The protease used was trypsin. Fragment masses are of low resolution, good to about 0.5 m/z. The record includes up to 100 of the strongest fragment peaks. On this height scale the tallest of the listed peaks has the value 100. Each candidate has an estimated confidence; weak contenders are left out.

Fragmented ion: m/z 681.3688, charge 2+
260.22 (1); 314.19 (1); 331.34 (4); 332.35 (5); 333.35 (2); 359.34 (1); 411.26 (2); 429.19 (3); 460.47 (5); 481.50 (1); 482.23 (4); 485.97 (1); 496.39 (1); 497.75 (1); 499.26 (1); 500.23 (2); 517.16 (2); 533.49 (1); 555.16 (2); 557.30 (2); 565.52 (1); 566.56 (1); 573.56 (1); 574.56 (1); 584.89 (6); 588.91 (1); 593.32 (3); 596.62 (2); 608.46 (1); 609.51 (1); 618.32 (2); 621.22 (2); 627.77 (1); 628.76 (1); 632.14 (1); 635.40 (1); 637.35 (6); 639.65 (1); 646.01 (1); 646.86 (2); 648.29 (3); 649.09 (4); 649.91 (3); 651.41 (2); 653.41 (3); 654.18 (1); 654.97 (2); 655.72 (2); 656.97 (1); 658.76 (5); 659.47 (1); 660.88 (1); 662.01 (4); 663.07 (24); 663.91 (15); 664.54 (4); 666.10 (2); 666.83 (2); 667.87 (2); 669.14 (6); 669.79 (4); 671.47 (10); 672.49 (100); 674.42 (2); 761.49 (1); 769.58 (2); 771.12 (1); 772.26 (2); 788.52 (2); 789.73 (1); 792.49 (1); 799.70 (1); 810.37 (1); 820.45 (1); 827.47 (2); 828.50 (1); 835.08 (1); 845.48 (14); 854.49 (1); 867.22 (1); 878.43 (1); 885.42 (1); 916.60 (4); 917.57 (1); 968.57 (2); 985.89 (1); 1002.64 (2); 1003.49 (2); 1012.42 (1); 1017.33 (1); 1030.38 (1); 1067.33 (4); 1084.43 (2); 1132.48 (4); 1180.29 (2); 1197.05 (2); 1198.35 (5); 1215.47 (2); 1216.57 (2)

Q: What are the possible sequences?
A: QTDTAGNTLTVIK
How sure: 99%
Competing matches: none

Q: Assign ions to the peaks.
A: 429.19 b4-NH3; 460.47 y4; 671.47 b7-NH3; 672.49 p-H2O^2; 674.42 y6; 845.48 y8; 916.60 y9; 917.57 y9 iso1; 1132.48 y11

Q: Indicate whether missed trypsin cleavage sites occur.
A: There are none.